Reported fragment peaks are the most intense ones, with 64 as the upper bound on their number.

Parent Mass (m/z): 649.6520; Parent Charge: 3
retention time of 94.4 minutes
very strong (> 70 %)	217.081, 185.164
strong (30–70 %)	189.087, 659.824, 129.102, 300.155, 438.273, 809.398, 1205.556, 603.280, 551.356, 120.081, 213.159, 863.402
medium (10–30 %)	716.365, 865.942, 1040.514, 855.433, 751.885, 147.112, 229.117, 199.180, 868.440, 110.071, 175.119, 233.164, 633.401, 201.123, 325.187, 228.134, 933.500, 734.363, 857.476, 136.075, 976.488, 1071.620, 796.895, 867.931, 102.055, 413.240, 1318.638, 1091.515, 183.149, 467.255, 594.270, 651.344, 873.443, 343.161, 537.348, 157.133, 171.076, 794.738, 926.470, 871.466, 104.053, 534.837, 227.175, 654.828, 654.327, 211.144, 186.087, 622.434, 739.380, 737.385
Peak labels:
217.081 b2
189.087 a2
659.824 y11++
300.155 int. IDA
809.398 y14++
1205.556 y10
603.280 y10++
863.402 y7
716.365 y12++
865.942 y15++
751.885 y13++
175.119 y1
734.363 y6
976.488 y8
102.055 immonium E
413.240 int. IDAL
1318.638 y11
1091.515 y9
343.161 int. IND
Potential peptides:
- SEIDALINDIEC[Carbamidomethyl]GKVDR (confident)
PTMs: carbamidomethylation on C12
Elemental formula: C80H135N23O31S
Error: -3.8 ppm
Backbone bonds with an ion: 11 of 16
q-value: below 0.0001
Measured neutral mass: 1945.934 Da
Order taken from the database: S1-E2, C12-D16

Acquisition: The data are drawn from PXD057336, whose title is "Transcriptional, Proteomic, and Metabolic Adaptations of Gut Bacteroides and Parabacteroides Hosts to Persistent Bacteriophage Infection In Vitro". The digesting enzyme was trypsin. For these measurements the instrument was Orbitrap Exploris 480 and fragmentation was done by HCD.